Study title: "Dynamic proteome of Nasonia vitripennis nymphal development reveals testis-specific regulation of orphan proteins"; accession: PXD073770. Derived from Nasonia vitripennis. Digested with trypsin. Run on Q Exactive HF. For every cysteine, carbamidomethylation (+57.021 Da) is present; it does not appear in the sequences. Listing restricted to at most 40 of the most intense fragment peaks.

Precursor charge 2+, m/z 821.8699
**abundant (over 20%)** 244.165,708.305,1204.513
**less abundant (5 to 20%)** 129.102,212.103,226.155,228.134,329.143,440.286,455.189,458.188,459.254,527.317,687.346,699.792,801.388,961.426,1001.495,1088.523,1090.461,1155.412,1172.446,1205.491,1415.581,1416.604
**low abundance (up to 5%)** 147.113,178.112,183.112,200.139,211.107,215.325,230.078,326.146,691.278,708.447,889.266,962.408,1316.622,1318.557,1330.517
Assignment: LNPNNECNCSPVPK (very strong)
Elemental formula: C66H107N21O24S2; Intensity explained: 71%; Bond coverage: 11 of 13; Source protein: Uncharacterized protein (A0A7M7LJY4); Residues: 200-213; Observed mass: 1641.725 Da; Residues the ladder does not order: L1-N2, P11-V12
Assigned peaks: y1 147.113 | y2 244.165 | y4 440.286 | y5 527.317 | y6 687.346 | y7 801.388 | y8 961.426 | y9 1090.461 | y10 1204.513 | y11 1318.557 | y12 1415.581 | y12²⁺ 708.305 | b2 228.134 | y1-H2O 129.102 | y2-H2O 226.155 | y12-NH3²⁺ 699.792 | b2-NH3 211.107 | a2 200.139 | int NP 212.103 | int NPN 326.146 | int PNNE 455.189